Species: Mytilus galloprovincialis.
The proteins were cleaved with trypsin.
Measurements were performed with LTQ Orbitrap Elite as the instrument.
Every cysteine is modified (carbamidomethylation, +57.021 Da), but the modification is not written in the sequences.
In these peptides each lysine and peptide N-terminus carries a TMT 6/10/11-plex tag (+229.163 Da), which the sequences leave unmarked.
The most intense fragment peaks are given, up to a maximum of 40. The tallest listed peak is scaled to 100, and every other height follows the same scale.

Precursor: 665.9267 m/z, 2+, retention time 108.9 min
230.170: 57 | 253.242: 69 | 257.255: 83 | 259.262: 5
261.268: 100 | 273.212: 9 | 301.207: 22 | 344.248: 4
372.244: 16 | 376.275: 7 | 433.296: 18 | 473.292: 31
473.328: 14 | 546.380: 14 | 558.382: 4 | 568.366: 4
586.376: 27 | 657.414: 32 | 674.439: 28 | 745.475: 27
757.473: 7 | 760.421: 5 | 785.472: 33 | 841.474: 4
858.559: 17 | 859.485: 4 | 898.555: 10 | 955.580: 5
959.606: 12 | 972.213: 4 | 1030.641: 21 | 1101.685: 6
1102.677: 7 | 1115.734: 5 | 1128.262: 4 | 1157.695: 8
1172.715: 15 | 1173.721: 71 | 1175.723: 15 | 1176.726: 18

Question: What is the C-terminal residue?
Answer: Lysine (K)

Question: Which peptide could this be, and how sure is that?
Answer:
* AATLAQLGK | 0.99

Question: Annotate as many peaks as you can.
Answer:
| m/z | ion |
|---|---|
| 376.275 | y1 +K |
| 433.296 | y2 +G |
| 546.380 | y3 +L |
| 674.439 | y4 +Q |
| 745.475 | y5 +A |
| 858.559 | y6 +L |
| 959.606 | y7 +T |
| 1030.641 | y8 +A |
| 301.207 | b1 +A |
| 372.244 | b2 +A |
| 473.292 | b3 +T |
| 586.376 | b4 +L |
| 657.414 | b5 +A |
| 785.472 | b6 +Q |
| 898.555 | b7 +L |
| 955.580 | b8 +G |
| 568.366 | b4-H2O |
| 273.212 | a1 |
| 344.248 | a2 |
| 558.382 | a4 |
| 757.473 | a6 |
| 230.170 | tag ion |

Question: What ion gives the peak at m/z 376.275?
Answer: m/z 376.275 is y1: the last residue (K), charge 1+.

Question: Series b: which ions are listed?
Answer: b1, b2, b3, b4, b5, b6, b7 and b8.